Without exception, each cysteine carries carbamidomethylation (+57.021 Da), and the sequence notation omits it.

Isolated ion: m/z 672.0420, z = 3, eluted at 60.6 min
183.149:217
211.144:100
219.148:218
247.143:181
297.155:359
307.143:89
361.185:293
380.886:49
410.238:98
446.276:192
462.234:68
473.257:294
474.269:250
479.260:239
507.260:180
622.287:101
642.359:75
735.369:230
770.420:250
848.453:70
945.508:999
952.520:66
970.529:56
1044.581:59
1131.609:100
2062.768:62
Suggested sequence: FVNIPAQISVPLLDSLCK
Probability correct: 99%
Elemental formula: C92H152N22O26S
Calculated monoisotopic mass: 2013.0969 Da
Cleavages seen: 13 of 17
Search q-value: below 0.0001
Protein match: Protein BCCIP homolog (NEZAVI_LOCUS12746, A0A9P0HMD6)
Protein positions: 165-182
Observed mass: 2013.104 Da
Order taken from the database: F1-V2, P5-A6, S15-L16, C17-K18
Assigned peaks:
ion	m/z
int(IP-CO)	183.149
int(IP)	211.144
a2	219.148
b2	247.143
int(PAQ)	297.155
y2	307.143
b3	361.185
int(IPAQ)	410.238
a4	446.276
y8²⁺	473.257
b4	474.269
y4	507.260
y5	622.287
b6	642.359
y6	735.369
b7	770.420
y7	848.453
y8	945.508
b9-H2O	952.520
b9	970.529
y9	1044.581
y10	1131.609

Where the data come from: The origin of the sample is Nezara viridula. Conditions of this sample: material: salivary glands; sex and stage: mature female; extract: soluble protein extract, trypsin digest. Digestion protease: trypsin. The instrument used was Q Exactive Plus.